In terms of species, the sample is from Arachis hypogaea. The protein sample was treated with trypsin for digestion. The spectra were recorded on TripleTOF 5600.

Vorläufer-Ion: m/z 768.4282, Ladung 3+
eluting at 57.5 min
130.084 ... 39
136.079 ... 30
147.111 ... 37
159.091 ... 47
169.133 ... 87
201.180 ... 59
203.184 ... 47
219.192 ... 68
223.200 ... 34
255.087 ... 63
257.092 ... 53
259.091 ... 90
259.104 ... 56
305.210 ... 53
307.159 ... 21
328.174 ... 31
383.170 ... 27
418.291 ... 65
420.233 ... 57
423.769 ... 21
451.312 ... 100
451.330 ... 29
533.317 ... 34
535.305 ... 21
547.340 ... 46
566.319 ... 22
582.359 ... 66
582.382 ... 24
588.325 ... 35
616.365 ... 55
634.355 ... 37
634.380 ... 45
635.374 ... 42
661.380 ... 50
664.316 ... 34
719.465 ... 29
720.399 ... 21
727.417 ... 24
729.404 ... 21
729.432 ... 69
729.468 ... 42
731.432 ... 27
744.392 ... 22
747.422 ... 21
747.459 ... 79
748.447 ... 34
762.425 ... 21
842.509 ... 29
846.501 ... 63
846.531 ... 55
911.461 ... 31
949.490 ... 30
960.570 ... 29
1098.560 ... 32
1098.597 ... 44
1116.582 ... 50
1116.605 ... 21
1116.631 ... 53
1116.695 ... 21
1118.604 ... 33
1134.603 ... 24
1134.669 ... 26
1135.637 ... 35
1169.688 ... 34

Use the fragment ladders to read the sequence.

Neutral precursor mass: 2302.263 Da, from m/z 768.4282 at charge 3+.

y ladder from the C-terminus, baseline water + proton = 19.018:
y1 451.312: +432.294 = K(+304.21)
y2 582.359: +131.047 = M
y3 729.432: +147.073 = F
y4 842.509: +113.077 = L/I
y? 1169.688: +327.179 = an unread stretch
Mass difference, last y ion to MH+: 1133.58 = an unread stretch

From a start of one proton (1.007), the b ions read from the N-terminal end:
b1 418.291: +417.284 = L/I with the terminal +304.21
b2 547.340: +129.049 = E
b3 634.380: +87.040 = S
b4 747.459: +113.079 = L/I
b5 846.531: +99.072 = V
b6 960.570: +114.039 = N

Between the cleavages of b 960.570 and y 1169.688, by the precursor mass: 174.02 = an unread stretch

Combined: (itraq8)-LESLVN(174.02 Da)(327.179 Da)LFMK(itraq8). These steps give only the mass of each gap. L stands for leucine or isoleucine, which have the same mass.

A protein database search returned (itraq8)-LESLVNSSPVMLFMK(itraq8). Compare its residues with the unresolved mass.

SS weighs 174.064, for the gap of 174.02.
PVM weighs 327.162, for the gap of 327.179.
The whole peptide comes to 2302.289 Da, against 2302.263 measured.

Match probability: 0.99
Peak labels: 418.291 b1 | 451.312 y1 | 547.340 b2 | 582.359 y2 | 588.325 int PVMLF | 616.365 b3-18 | 634.380 b3 | 719.465 a4 | 720.399 y10-18(2+) | 729.404 y10(2+) | 729.432 y3 | 747.459 b4 | 762.425 precursor-18(3+) | 842.509 y4 | 846.531 b5 | 960.570 b6 | 1116.631 b8-18 | 1169.688 y7